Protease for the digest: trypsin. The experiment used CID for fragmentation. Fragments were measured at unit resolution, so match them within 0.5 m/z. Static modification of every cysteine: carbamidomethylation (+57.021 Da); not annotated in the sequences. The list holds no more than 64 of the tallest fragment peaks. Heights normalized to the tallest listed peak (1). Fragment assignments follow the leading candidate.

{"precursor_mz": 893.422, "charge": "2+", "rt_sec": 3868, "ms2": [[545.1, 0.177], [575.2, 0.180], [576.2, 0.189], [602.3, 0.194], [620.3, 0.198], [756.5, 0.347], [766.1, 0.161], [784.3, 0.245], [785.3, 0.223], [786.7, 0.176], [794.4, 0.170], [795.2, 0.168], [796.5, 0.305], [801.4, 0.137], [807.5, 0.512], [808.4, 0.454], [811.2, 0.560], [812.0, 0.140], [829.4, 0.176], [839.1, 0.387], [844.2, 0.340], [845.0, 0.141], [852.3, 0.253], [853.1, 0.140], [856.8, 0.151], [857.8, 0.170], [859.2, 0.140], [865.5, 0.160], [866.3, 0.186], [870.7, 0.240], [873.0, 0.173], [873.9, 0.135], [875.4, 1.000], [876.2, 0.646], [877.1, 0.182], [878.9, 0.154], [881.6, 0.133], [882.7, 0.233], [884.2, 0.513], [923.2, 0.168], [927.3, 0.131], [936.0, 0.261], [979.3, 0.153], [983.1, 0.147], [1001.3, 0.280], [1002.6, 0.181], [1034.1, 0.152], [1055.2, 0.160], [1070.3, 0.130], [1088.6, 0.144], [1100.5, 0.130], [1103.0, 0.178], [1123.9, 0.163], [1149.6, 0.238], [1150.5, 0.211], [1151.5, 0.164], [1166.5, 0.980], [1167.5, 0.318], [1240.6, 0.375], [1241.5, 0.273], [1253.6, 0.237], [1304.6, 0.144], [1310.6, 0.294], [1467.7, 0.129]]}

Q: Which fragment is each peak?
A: 807.5: y7, 1166.5: y10 +PFD, 1253.6: y11 +S, 1310.6: y12 +G, 620.3: b7, 979.3: b10 +PFD, 1304.6: b13 +PVE, 1467.7: b14 +Y, 602.3: b7-H2O, 884.2: precursor-H2O 2+, 1167.5: y10 isotope

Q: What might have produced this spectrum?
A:
  AVFASGSPFDPVEYDGK (near certain)

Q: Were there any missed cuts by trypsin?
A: None.

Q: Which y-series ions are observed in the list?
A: y7, y10, y11 and y12.

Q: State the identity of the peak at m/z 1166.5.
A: m/z 1166.5, ion y10, the last 10 residues (PFDPVEYDGK), charge 1+.